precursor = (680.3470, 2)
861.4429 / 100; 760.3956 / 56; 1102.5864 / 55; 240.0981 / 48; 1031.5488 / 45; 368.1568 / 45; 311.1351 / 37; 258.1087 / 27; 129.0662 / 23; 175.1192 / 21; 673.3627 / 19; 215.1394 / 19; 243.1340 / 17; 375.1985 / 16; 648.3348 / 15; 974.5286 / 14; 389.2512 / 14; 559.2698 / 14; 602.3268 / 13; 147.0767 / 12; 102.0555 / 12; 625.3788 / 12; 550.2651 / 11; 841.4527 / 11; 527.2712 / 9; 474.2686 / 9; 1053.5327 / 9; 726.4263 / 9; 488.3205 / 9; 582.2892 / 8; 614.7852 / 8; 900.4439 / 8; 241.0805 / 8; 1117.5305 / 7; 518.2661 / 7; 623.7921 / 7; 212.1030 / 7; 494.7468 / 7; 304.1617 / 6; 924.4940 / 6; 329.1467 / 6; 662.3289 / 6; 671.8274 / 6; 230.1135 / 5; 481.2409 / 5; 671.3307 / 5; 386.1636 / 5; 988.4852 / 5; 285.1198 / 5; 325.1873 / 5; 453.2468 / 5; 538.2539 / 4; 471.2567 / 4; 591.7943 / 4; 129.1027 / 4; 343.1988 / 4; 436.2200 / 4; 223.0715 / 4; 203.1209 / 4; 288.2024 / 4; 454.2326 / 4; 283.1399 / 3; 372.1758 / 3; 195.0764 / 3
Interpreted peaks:
- 861.4429: y8
- 760.3956: y7
- 1102.5864: y11
- 240.0981: b2-18
- 1031.5488: y10
- 368.1568: b4-18
- 311.1351: b3-18
- 258.1087: b2
- 129.0662: internal-AG
- 175.1192: y1
- 673.3627: y6
- 215.1394: internal-LT
- 375.1985: y3
- 974.5286: y9
- 602.3268: y5
- 102.0555: a1
- 474.2686: y4
- 582.2892: b6-18
- 241.0805: b2-17
- 304.1617: y2
- 329.1467: b3
- 671.8274: prec-17(2+)
- 230.1135: a2
- 481.2409: b5-18
- 386.1636: b4
- 343.1988: internal-AGLT
Candidates, best first:
1. EQAGLTSAQVAER, 0.99
Modifications: none | Formula: C55H94N18O22 | Mass error: +0.3 ppm | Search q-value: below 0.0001 | Protein match: Helix-turn-helix domain-containing protein (GPY51_06910, A0A6L9JHF1) | Location: 44-56 | Organism: Photorhabdus laumondii | Precursor neutral mass: 1358.679 Da | Stretches of unproven order: E1-Q2

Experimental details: The sample material stems from Photorhabdus laumondii. Protein digestion was performed with trypsin. Run on Q Exactive.